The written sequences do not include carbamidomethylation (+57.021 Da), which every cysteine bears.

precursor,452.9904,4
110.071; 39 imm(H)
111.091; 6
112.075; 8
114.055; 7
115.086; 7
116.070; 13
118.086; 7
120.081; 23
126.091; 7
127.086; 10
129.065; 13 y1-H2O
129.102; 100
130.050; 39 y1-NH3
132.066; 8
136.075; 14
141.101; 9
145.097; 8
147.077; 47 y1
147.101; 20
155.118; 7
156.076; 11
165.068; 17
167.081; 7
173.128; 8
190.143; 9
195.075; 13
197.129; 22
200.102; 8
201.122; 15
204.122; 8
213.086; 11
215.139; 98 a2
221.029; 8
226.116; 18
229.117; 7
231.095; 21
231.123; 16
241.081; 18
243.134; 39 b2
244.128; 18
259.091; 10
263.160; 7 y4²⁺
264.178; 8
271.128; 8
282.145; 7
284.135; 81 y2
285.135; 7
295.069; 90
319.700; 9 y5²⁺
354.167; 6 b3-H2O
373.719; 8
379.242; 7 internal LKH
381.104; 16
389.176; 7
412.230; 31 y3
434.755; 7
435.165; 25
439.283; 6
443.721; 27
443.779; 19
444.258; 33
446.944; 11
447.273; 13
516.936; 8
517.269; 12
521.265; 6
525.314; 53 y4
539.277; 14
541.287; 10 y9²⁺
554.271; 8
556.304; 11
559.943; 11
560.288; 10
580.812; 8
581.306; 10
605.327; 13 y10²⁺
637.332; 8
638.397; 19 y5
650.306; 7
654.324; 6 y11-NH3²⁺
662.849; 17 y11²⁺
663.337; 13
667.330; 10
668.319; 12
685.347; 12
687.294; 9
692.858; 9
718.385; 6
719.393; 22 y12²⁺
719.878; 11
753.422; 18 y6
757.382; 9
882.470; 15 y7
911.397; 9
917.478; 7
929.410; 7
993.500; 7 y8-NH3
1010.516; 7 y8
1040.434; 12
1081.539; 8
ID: LEELDKAQEDILKHQ (0.99)
Modified residues: none; Formula: C78H129N21O28; Mass error: +0.5 ppm; Bond coverage: 13 of 14; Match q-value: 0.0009; Species: Homo sapiens; Neutral mass: 1807.932 Da; Order not shown by the fragments: L1-E2

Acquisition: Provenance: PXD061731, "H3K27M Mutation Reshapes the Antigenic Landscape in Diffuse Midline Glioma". Sample origin: Homo sapiens. Recorded for this sample: strain: BT245; material: cells; genotype: H3K27M knockout (mutant H3F3A allele disrupted); health: diffuse midline glioma, H3K27-altered; treatment: untreated; medium: tumour stem medium; extract: HLA class I immunoprecipitation (W6/32). Protease digestion: not performed. These are HCD spectra acquired on Orbitrap Exploris 480.